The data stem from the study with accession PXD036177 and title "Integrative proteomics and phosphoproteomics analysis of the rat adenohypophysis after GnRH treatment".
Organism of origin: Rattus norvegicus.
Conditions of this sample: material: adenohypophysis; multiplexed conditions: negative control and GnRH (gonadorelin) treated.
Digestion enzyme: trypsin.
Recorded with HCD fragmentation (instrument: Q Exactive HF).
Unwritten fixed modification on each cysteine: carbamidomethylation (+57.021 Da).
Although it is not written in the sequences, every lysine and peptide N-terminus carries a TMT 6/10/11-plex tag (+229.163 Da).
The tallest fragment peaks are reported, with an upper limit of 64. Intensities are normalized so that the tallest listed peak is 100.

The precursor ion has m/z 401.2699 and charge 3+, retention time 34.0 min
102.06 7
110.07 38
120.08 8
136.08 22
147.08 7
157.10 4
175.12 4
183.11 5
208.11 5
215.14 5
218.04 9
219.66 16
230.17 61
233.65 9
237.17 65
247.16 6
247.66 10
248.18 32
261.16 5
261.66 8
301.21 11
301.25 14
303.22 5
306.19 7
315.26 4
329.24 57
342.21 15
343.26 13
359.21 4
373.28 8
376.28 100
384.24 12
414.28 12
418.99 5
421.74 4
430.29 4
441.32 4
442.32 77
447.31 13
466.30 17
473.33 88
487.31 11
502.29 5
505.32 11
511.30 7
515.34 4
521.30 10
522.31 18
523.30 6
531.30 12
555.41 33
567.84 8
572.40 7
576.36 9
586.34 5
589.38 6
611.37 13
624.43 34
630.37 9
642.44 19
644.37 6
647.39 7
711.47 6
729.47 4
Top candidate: VILSSPK
Match confidence: leaning, 75%
Other contenders: VLISSPK [doubtful, 20%]
Explained peaks (top candidate):
230.17 tag ion
237.17 y2^2+
301.25 a1
329.24 b1
376.28 y1
442.32 b2
473.33 y2
555.41 b3
624.43 b4-H2O
630.37 y4-NH3
642.44 b4
647.39 y4
711.47 b5-H2O
729.47 b5